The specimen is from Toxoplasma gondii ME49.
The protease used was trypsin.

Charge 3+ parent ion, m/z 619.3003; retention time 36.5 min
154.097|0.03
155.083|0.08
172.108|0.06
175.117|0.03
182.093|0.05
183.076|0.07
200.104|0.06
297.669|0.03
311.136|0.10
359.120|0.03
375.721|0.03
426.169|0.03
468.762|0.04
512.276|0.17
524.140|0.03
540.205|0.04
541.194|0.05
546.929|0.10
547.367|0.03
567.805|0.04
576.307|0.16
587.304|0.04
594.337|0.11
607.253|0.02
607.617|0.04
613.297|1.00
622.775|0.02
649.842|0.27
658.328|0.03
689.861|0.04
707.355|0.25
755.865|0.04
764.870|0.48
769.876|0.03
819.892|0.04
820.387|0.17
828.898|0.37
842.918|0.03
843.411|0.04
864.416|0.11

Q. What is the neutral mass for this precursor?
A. The value is 1854.879 Da, the product of (m/z − 1.00728) and 3.

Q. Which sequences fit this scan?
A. QAQDDFQSWRPPPGAR (confident, 99%)

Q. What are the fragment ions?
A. 613.297 -> precursor-H2O+++, 764.870 -> y13++, 828.898 -> y14++, 649.842 -> y11++, 707.355 -> y12++, 820.387 -> y14-NH3++, 512.276 -> y9++, 576.307 -> y10++, 594.337 -> y6, 864.416 -> y15++, 311.136 -> b3-NH3, 155.083 -> int PG, 183.076 -> b2-NH3, 200.104 -> b2, 172.108 -> a2, 541.194 -> b5-NH3, 182.093 -> b2-H2O, 819.892 -> y14-H2O++, 468.762 -> y8++, 755.865 -> y13-H2O++, 540.205 -> b5-H2O, 297.669 -> y6++, 175.117 -> y1, 375.721 -> y7++, 359.120 -> int QDD, 622.775 -> b10-H2O++

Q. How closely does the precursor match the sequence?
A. The computed m/z is 619.2993; the error is therefore +1.6 ppm.

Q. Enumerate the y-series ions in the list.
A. y1, y6, y7, y8, y9, y10, y11, y12, y13, y14 and y15.